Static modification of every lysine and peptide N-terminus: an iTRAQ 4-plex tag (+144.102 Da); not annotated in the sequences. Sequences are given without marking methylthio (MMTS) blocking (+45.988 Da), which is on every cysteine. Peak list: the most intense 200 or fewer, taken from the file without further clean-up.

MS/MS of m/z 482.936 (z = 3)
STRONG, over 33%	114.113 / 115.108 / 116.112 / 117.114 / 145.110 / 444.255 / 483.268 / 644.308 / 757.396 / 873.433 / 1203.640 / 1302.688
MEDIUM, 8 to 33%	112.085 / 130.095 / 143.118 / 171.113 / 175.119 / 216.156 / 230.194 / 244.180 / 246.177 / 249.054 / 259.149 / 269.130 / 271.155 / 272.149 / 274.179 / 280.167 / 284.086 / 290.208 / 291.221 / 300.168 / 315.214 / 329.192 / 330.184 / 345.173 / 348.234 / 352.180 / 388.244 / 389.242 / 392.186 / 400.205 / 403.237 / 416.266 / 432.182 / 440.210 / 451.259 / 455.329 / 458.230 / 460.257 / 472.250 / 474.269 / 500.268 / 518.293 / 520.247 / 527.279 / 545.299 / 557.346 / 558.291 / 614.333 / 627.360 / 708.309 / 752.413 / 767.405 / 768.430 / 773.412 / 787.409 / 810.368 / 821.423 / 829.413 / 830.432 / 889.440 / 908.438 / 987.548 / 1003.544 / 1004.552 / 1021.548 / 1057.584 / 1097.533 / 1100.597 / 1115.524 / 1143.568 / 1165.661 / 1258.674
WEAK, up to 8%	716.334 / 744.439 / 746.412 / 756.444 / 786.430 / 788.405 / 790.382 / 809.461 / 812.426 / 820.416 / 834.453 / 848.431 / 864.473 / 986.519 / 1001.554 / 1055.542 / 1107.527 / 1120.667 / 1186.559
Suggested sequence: VAEISERETLR - 99%
Modifications: only the fixed ones | Chemical formula: C58[13C]3H107N18[15N]O21 | Monoisotopic mass: 1445.7960 Da | Bonds covered: 7 of 10 | Stretches of unproven order: S5-E6, E8-L10
Fragment annotation:
| m/z | ion |
|---|---|
| 112.085 | immonium R-NH3 |
| 114.113 | tag reporter |
| 115.108 | tag reporter |
| 116.112 | tag reporter |
| 117.114 | tag reporter |
| 145.110 | intact tag |
| 175.119 | y1 |
| 244.180 | b1 |
| 315.214 | b2 |
| 329.192 | y5-NH3 2+ |
| 416.266 | a3 |
| 444.255 | b3 |
| 518.293 | y4 |
| 557.346 | b4 |
| 558.291 | y9-NH3 2+ |
| 773.412 | b6 |
| 873.433 | y7-NH3 |
| 986.519 | y8-NH3 |
| 1003.544 | y8 |
| 1004.552 | y8 iso1 |
| 1203.640 | y10 |

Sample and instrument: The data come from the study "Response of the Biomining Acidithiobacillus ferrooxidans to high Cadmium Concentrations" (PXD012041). The sample originates from Acidithiobacillus ferrooxidans ATCC 53993. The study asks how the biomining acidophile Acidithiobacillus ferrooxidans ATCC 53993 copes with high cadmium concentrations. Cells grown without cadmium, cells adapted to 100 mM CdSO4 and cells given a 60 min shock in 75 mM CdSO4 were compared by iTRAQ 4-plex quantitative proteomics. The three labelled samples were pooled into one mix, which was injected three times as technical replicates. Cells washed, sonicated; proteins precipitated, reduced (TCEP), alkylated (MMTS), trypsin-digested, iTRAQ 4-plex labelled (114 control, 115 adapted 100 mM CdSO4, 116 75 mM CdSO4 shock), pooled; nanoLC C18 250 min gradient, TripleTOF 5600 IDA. The sample: strain: ATCC 53993; material: cells; itraq mix: control (114), adapted to 100 mM CdSO4 (115), 60 min shock in 75 mM CdSO4 (116). For digestion, trypsin was used. The spectra were recorded on TripleTOF 5600.